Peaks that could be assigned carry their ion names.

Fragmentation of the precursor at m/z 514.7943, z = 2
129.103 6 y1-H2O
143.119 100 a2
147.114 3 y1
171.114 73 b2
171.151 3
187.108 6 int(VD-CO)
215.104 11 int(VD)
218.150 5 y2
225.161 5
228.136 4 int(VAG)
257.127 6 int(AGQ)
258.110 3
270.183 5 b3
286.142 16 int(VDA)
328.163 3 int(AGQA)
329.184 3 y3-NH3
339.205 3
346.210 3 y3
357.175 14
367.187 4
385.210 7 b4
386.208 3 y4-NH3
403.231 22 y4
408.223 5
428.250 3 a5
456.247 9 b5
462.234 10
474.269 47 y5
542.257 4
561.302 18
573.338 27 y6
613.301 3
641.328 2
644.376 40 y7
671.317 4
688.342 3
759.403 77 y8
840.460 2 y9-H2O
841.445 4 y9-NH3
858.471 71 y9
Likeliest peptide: AVVDAVAGQAK [99%]
PTMs: none | Mass error: +7.6 ppm | Bonds covered: 9 of 10 | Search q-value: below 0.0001 | Precursor neutral mass: 1027.574 Da | Order not fixed by the main ion series: A1-V2

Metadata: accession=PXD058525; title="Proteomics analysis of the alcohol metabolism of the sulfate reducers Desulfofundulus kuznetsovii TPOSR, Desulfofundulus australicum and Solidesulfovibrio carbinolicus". Protease for the digest: trypsin. The fragmentation method was HCD, and the measurements were made on Orbitrap Exploris 480.